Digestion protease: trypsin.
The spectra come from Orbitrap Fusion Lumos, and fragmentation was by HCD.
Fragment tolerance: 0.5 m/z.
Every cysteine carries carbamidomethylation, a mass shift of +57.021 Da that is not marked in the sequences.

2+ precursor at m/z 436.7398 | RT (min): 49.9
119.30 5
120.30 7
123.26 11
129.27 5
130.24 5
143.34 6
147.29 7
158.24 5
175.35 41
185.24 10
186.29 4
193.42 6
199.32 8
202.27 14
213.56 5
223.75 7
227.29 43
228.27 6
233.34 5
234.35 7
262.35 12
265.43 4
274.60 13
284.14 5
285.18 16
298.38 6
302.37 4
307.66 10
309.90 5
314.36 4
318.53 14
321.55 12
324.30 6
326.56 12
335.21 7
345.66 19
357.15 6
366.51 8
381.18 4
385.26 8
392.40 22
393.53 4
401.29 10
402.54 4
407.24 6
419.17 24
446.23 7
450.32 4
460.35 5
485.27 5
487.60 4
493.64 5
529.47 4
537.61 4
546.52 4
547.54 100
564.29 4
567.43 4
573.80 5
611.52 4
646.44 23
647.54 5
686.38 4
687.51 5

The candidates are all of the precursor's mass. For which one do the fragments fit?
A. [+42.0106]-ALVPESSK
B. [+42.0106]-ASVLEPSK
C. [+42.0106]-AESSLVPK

Answer: A, [+42.0106]-ALVPESSK.

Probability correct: 98%
Peak annotations:
m/z 129.27: y(1)-H2O
m/z 147.29: y(1)
m/z 199.32: a(2)
m/z 227.29: b(2)
m/z 234.35: y(2)
m/z 274.60: y(5)^2+
m/z 298.38: a(3)
m/z 321.55: y(3)
m/z 326.56: b(3)
m/z 450.32: y(4)
m/z 529.47: y(5)-H2O
m/z 547.54: y(5)
m/z 646.44: y(6)
m/z 647.54: y(6) isotope